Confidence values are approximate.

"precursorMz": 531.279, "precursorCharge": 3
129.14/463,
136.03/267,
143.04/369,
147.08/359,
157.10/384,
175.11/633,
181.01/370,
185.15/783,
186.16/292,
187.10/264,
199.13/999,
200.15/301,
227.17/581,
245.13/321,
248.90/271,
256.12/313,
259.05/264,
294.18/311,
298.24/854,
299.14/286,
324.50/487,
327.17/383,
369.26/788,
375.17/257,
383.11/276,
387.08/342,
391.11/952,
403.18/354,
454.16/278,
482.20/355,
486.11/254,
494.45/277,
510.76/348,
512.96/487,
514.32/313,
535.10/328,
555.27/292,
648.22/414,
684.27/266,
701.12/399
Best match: ILALAPTFEM(ox)NPMK, low / ILALAPTFEMNPM(ox)K, low
Localization is not certain.
Protein: Contactin-1 (Cntn1, Q63198)
Species: Rattus norvegicus
Fragment matches (top candidate):
m/z 147.08: y1
m/z 375.17: y3
m/z 383.11: y6^2+
m/z 648.22: y11^2+
m/z 227.17: b2
m/z 298.24: b3
m/z 482.20: b5
m/z 129.14: y1-H2O
m/z 199.13: a2

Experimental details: Sample species: Rattus norvegicus. Sample conditions: strain: Sprague Dawley; material: ventral tegmental area tissue; extract: RIPA lysate, SDS-PAGE in-gel trypsin digest. MS used: Orbitrap Fusion Lumos. The fragment scans are low resolution (about ±0.5 m/z).